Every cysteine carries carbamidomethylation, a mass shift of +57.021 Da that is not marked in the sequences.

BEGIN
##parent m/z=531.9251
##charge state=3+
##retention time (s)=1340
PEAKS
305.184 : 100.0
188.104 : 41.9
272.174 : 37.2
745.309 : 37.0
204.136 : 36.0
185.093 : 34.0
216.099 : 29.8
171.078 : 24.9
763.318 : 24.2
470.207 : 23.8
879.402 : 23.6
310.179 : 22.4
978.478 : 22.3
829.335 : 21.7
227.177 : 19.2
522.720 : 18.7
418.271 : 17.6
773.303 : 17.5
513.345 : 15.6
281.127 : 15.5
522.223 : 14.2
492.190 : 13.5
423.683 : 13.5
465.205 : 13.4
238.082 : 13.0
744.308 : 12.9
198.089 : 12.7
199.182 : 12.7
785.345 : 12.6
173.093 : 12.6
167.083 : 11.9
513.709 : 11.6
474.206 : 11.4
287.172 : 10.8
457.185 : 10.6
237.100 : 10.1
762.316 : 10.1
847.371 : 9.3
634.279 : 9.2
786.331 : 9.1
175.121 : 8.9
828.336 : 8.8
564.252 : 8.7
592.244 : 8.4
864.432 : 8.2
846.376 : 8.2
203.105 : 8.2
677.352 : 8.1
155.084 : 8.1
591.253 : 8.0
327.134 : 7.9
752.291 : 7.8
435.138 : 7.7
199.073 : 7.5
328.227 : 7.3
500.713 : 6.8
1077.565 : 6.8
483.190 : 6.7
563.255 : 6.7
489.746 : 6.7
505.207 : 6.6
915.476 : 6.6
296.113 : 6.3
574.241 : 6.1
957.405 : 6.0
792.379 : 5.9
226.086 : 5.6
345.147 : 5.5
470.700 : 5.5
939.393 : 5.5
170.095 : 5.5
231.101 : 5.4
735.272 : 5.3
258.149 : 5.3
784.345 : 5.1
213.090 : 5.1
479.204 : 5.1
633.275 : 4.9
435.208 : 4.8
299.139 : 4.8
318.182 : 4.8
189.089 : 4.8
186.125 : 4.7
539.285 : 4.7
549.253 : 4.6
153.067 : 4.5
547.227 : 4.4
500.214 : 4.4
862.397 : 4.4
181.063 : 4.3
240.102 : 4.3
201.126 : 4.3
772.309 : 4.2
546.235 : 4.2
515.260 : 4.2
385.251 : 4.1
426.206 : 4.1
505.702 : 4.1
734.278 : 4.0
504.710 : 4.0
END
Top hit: ATENTVVSDKNCQK
Confidence: 90%
Modifications: only the fixed ones; Calculated monoisotopic mass: 1592.7464 Da; Share of listed intensity explained: 10%; Bond coverage: 8 of 13; Source protein: Proteasome subunit beta (733124, Q1HPQ9); Residues: 59-72; Species: Bombyx mori; Stretches of unproven order: A1-T2, E3-T5, C12-K14
Interpreted peaks: 155.084 -> b2-H2O, 173.093 -> b2, 258.149 -> y2-NH3, 435.208 -> y3, 489.746 -> y8^2+, 500.214 -> b5-NH3, 539.285 -> y9^2+, 549.253 -> y4, 677.352 -> y5, 792.379 -> y6, 862.397 -> y7-NH3, 879.402 -> y7, 978.478 -> y8, 1077.565 -> y9

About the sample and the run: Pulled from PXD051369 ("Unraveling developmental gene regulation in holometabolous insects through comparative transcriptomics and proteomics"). Material from Bombyx mori was analysed. Sample details: material: whole animal; time: egg, freshly laid (white); stage: egg. Cleaved with trypsin. Fragmentation: HCD; instrument: Orbitrap Exploris 480.